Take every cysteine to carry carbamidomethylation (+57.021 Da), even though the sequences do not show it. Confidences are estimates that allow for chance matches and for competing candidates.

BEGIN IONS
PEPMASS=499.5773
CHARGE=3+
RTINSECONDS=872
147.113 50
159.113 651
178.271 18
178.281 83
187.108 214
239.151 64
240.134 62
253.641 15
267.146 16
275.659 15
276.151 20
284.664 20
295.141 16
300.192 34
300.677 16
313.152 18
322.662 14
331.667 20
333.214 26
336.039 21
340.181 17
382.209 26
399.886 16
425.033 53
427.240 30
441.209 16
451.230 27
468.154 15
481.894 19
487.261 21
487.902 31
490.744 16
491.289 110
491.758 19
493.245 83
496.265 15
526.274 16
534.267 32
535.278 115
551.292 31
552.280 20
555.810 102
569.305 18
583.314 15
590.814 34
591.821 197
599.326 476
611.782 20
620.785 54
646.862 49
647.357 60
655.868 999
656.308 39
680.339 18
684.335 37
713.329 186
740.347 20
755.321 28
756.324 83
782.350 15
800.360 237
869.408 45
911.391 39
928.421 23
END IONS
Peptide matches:
- QKPGGTQSGYCSVK [almost certain, 99%]
Elemental formula: C62H101N19O22S
Theoretical neutral mass: 1495.7089 Da
Share of listed intensity explained: 22%
Backbone bonds with an ion: 8 of 13
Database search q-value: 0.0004
Order not fixed by the main ion series: Q1-K2, P3-T6, S12-V13
Peaks accounted for: 147.113 y1, 239.151 b2-H2O, 240.134 b2-NH3, 276.151 b6-H2O(2+), 313.152 internal-PGGT, 333.214 y3, 340.181 b7-H2O(2+), 441.209 internal-PGGTQ, 451.230 b5-NH3, 468.154 internal-SGYC, 493.245 y4, 551.292 b6-H2O, 552.280 b6-NH3, 569.305 b6, 611.782 y12-H2O(2+), 620.785 y12(2+), 656.308 y5, 680.339 b7-NH3, 713.329 y6, 782.350 y7-H2O, 800.360 y7, 911.391 y8-NH3, 928.421 y8

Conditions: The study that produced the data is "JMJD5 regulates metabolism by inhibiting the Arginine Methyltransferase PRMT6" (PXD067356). Species listed for the study: Homo sapiens and Mus musculus. Sample details: genotype: JMJD5 wild type. Proteolytic enzyme: trypsin. Setup: Orbitrap Fusion Lumos, HCD.